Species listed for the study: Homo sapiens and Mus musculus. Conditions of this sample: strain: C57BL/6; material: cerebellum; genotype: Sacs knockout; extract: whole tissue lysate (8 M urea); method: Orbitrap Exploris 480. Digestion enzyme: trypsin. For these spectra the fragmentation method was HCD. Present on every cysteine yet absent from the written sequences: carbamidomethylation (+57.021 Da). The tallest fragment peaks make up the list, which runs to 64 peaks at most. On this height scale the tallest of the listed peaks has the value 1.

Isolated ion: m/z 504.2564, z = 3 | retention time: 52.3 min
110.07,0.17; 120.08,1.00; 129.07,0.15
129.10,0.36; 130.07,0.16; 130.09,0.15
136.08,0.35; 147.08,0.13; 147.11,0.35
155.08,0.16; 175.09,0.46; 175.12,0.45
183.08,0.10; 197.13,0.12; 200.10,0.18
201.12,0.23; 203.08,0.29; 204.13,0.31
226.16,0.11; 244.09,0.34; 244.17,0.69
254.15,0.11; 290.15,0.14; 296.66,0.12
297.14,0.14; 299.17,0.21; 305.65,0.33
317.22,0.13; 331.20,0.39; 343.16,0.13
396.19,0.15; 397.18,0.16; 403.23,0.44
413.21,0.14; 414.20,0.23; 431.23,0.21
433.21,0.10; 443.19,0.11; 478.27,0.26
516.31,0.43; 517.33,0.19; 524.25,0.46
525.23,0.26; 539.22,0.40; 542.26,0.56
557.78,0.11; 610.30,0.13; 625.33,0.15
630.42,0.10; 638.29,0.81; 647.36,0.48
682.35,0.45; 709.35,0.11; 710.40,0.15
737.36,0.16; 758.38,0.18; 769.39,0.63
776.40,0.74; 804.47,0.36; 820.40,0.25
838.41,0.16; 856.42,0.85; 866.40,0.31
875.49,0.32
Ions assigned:
  147.11 y1
  244.17 y2
  331.20 y3
  478.27 y4
  625.33 y5
  682.35 y6
  769.39 y7
  856.42 y8
  200.10 b2
  299.17 b3
  414.20 b4
  542.26 b5
  129.10 y1-H2O
  130.09 y1-NH3
  226.16 y2-H2O
  838.41 y8-H2O
  183.08 b2-NH3
  396.19 b4-H2O
  524.25 b5-H2O
  525.23 b5-NH3
  343.16 int. VDQ
  120.08 imm F
Matches:
  QAVDQISSGFFSPK	99%
Bond coverage: 12 of 13
Measured neutral mass: 1509.747 Da
Order not shown by the fragments: Q1-A2